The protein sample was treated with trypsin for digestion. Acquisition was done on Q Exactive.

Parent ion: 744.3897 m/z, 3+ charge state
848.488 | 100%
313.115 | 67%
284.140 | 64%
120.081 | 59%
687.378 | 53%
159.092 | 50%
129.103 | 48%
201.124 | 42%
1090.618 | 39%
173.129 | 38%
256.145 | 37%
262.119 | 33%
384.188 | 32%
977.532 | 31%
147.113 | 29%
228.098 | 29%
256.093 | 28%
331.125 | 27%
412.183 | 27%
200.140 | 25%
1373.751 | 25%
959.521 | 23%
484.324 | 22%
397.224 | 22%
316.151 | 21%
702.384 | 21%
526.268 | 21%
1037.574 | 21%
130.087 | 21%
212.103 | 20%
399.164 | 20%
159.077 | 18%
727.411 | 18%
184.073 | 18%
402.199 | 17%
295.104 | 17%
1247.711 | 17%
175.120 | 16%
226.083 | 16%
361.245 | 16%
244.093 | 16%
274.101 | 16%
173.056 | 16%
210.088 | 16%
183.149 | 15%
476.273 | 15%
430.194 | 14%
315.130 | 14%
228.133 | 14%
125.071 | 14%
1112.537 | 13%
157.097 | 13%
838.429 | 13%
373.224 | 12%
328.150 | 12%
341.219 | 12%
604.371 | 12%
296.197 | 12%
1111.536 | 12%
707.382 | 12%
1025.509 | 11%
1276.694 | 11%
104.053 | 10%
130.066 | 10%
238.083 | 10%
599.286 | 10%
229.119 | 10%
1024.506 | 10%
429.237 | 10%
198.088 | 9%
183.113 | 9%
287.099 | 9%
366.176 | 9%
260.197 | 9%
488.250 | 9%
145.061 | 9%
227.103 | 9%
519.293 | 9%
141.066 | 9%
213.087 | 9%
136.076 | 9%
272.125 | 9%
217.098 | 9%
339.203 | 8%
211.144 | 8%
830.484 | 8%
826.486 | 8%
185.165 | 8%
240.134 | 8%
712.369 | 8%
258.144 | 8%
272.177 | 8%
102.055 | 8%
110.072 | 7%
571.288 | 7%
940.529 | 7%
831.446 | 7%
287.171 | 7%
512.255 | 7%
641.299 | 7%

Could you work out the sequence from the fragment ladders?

The 3+ precursor ion, m/z 744.3897, has neutral mass 2230.147 Da.

y series, C-terminal residue first, counted from water plus a proton (19.018):
y1 147.113: +128.095 = K
y2 260.197: +113.084 = L/I
y3 361.245: +101.048 = T
y4 476.273: +115.028 = D
y5 604.371: +128.098 = K
y7 848.488: +244.117 = a mass that would fit F + P, or L/I + M
y8 977.532: +129.044 = E
y9 1090.618: +113.086 = L/I
y10 1276.694: +186.076 = W
y11 1373.751: +97.057 = P
Gap from the last y ion to MH+: 857.40 = a gap that this step does not resolve

b series, read from the N-terminus, starting from a proton (1.007):
b2 173.056: +172.049 = a mass that would fit D + G
b3 274.101: +101.045 = T
b4 331.125: +57.024 = G
b5 430.194: +99.069 = V

Given the precursor mass, the b ion at 430.194 and the y ion at 1373.751 break bonds that are 428.22 apart: a gap that this step does not resolve

These singly charged ions give only part of the sequence: [172.049]TGV[428.22]PWLE[244.117]KDTLK. L = Leu or Ile.

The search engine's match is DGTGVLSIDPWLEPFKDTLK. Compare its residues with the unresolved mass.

DG weighs 172.048, for the gap of 172.049.
LSID weighs 428.227, for the gap of 428.22.
PF weighs 244.121, for the gap of 244.117.
Its calculated mass is 2230.152 Da, and the precursor gives 2230.147.

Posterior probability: 0.99
Assigned peaks: 147.113 [y1], 260.197 [y2], 361.245 [y3], 476.273 [y4], 604.371 [y5], 848.488 [y7], 977.532 [y8], 1090.618 [y9], 1276.694 [y10], 1373.751 [y11], 687.378 [y11++], 173.056 [b2], 274.101 [b3], 331.125 [b4], 430.194 [b5], 129.103 [y1-H2O], 130.087 [y1-NH3], 830.484 [y7-H2O], 959.521 [y8-H2O], 256.093 [b3-H2O], 313.115 [b4-H2O], 412.183 [b5-H2O], 145.061 [a2], 402.199 [a5], 240.134 [int TGV-H2O], 258.144 [int TGV], 316.151 [int SID], 373.224 [int PFK], 397.224 [int PWL], 399.164 [int DPW], 429.237 [int LSID], 488.250 [int PFKD], 512.255 [int IDPW], 526.268 [int PWLE], 702.384 [int PFKDTL], 102.055 [imm. E], 120.081 [imm. F], 159.092 [imm. W]